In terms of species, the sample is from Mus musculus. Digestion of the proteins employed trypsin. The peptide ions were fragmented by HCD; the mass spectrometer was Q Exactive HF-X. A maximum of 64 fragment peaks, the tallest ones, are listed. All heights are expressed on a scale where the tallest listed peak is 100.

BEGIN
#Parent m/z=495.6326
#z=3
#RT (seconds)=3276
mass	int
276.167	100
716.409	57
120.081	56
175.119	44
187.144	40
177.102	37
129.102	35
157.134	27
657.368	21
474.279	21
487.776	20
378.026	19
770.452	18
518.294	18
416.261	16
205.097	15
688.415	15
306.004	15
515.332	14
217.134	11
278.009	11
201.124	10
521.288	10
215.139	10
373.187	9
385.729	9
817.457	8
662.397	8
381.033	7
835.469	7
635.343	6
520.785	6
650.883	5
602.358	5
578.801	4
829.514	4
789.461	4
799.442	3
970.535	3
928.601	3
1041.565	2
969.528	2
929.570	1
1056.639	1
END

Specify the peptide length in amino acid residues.
Peptide length = 13 residues.

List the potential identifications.
  AIPFQVAQKEILK, probability 0.99

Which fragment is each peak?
{"120.08": "imm(F)", "129.10": "y1-H2O", "157.13": "a2", "187.14": "y3(2+)", "602.36": "y10(2+)", "650.88": "y11(2+)", "829.51": "y7", "1056.64": "y9"}

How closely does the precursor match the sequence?
Calc. m/z 495.6327, error -0.2 ppm.

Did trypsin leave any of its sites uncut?
1, after K9.